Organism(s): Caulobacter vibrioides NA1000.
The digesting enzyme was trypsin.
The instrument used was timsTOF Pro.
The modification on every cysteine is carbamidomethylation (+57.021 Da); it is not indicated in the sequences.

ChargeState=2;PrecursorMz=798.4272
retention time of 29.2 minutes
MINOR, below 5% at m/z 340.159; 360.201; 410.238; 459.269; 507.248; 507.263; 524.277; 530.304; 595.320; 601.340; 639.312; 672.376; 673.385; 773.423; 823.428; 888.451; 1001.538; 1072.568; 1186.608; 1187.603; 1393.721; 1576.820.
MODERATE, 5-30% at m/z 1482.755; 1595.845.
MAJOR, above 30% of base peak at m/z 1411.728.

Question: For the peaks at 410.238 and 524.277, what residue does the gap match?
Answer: With a residue mass of 114.043, asparagine (N) matches the gap of 114.039.

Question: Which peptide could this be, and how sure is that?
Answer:
  LAPGANALDTAAAVNAR | 99%

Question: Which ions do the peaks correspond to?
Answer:
340.159	internal PGAN
360.201	y3
410.238	b5
459.269	y4
507.263	b6-NH3
524.277	b6
530.304	y5
595.320	b7
601.340	y6
672.376	y7
773.423	y8
823.428	b9
888.451	y9
1001.538	y10
1072.568	y11
1186.608	y12
1393.721	y15-H2O
1411.728	y15
1482.755	y16
1595.845	precursor

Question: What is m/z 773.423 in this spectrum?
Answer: What appears at m/z 773.423 is y8, namely the last 8 residues (TAAAVNAR), charge 1+.

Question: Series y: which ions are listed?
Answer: y3, y4, y5, y6, y7, y8, y9, y10, y11, y12, y15 and y16.

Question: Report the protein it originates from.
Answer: Efflux pump membrane transporter (acrB2, A0A0H3C4R5), residues 294 to 310.